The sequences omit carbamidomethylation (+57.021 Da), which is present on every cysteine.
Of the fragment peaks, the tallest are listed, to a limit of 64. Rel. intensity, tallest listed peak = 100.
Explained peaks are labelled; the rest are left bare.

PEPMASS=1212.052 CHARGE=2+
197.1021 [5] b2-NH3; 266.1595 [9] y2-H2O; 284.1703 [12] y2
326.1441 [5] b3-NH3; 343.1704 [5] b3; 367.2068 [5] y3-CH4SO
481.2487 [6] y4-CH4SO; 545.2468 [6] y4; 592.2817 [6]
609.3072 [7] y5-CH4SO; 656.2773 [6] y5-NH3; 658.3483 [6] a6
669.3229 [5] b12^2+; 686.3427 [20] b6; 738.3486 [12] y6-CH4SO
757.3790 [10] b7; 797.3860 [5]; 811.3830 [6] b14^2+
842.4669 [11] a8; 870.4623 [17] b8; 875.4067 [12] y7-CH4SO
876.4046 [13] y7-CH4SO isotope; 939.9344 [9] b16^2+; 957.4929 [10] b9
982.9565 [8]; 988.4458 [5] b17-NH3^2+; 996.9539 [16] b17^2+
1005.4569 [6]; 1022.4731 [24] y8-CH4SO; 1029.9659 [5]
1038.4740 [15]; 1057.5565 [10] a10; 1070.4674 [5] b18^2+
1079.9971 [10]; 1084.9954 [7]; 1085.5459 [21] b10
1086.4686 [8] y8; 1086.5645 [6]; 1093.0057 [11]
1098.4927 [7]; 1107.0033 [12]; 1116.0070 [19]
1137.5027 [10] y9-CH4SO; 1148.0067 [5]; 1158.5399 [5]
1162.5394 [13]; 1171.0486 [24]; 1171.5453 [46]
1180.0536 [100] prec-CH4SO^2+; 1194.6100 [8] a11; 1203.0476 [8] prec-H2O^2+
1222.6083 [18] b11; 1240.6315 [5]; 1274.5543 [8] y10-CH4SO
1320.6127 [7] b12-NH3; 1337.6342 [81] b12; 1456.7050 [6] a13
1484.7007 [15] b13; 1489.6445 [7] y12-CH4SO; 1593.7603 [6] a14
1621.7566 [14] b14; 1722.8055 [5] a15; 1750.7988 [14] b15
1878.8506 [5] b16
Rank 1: GRELTEALSQHDFHEQNM(ox)HK
Confidence in the match: 0.99
Modifications: oxidation on M18
Elemental formula: C101H155N33O35S
Theoretical neutral mass: 2422.1084 Da
Bond coverage: 14 of 19
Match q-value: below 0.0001

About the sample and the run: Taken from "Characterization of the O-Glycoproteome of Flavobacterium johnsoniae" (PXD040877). In terms of species, the sample is from Flavobacterium johnsoniae UW101. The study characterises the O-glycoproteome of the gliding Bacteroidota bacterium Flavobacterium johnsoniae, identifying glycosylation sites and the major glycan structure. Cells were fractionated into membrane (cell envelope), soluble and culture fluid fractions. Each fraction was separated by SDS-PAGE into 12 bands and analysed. Sample details: strain: UW101; material: soluble fraction; extract: SDS-PAGE gel bands, trypsin digest. Proteins were digested with trypsin. MS used: Orbitrap Fusion Lumos.